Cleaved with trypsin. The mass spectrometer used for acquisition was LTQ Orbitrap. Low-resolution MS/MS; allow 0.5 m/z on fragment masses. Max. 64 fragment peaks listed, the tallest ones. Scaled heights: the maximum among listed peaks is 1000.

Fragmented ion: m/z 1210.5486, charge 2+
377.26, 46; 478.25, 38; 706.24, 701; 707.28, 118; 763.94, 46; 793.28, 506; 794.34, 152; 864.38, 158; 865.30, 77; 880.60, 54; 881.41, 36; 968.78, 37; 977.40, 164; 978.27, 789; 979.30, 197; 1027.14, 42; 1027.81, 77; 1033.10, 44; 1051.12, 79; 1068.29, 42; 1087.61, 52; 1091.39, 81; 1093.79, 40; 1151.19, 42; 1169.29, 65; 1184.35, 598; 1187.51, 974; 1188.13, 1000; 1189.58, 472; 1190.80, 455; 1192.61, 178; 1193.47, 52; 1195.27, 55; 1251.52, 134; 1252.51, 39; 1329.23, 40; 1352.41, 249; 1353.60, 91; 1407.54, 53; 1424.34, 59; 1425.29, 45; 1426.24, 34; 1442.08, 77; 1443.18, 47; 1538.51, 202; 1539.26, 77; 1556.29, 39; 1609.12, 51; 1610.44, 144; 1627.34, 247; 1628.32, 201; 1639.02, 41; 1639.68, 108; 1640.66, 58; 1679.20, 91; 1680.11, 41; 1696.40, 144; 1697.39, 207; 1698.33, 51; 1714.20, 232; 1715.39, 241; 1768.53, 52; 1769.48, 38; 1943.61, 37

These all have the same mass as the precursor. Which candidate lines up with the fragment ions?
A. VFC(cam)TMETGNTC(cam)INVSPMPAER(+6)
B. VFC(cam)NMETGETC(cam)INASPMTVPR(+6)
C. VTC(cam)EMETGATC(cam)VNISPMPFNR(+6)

Result: B, VFC(cam)NMETGETC(cam)INASPMTVPR(+6). b and y ion matches: 5 for A, 20 for B and 2 for C.

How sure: 99%
Matched peaks:
377.26 → y3
478.25 → y4
706.24 → y6
707.28 → y6 13C
763.94 → b6-NH3
793.28 → y7
794.34 → y7 13C
864.38 → y8
978.27 → y9
979.30 → y9 13C
1051.12 → b9-NH3
1068.29 → b9
1087.61 → y19(2+)
1091.39 → y10
1151.19 → b10-H2O
1169.29 → b10
1251.52 → y11
1252.51 → y11 13C
1329.23 → b11
1352.41 → y12
1353.60 → y12 13C
1424.34 → b12-H2O
1538.51 → y14
1556.29 → b13
1610.44 → b14-NH3
1627.34 → b14
1628.32 → b14 13C
1639.68 → y15
1640.66 → y15 13C
1696.40 → b15-H2O
1697.39 → b15-NH3
1698.33 → b15-NH3 13C
1768.53 → y16
1769.48 → y16 13C